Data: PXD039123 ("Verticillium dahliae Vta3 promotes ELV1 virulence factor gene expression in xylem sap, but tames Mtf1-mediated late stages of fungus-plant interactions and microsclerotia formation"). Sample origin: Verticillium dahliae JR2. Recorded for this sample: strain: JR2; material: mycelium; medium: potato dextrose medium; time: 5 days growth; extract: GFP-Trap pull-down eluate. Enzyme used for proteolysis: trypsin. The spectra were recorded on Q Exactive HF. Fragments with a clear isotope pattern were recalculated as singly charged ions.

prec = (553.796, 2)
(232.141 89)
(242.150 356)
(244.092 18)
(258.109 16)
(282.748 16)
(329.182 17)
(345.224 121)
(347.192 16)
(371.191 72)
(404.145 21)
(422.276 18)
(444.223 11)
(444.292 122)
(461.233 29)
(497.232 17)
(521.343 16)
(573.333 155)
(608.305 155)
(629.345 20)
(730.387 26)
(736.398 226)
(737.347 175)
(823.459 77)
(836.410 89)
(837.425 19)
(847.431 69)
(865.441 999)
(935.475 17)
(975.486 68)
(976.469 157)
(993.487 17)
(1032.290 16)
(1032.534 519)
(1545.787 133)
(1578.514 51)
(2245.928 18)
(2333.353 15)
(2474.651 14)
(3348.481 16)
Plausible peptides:
1) LQEYEVIGR (prob. 99%)
Calculated mass: 1105.5768 Da
Intensity explained: 61%
Cleavages seen: 6 of 8
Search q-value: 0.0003
Stretches of unproven order: L1-Q2, G8-R9
Fragment matches: y2 at 232.14 | y3 at 345.22 | y4 at 444.29 | y5 at 573.33 | y6 at 736.40 | y7 at 865.44 | b2 at 242.15 | b3 at 371.19 | y7-H2O at 847.43 | y8-H2O at 975.49 | y8-NH3 at 976.47 | internal QE at 258.11